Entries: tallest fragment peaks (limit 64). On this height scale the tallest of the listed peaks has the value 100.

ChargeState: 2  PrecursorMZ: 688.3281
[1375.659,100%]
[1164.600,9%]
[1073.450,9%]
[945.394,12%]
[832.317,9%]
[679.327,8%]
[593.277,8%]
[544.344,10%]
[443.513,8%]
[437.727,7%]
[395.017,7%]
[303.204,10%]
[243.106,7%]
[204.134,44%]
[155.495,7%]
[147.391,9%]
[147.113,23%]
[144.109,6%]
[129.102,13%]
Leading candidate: ATEDDHYLQVGK (90%)
Modified residues: none
Molecular formula: C59H90N16O22
Backbone bonds with an ion: 5 of 11
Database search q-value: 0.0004
Precursor neutral mass: 1374.642 Da
Residues the ladder does not order: A1-Y7
Marked peaks: 129.102 y1-H2O, 147.113 y1, 204.134 y2, 303.204 y3, 544.344 y5, 593.277 y10-H2O 2+, 679.327 p-H2O 2+, 832.317 b7, 945.394 b8, 1073.450 b9

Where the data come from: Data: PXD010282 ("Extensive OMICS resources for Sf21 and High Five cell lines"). The study covers Spodoptera frugiperda and Trichoplusia ni. The sample: strain: High Five; material: cells; extract: tryptic peptides, high pH reversed-phase prefractionated; method: MaxQuant Andromeda peak list, HCD FTMS. enzyme=trypsin. The software merged each recognised isotope cluster into one peak at charge 1.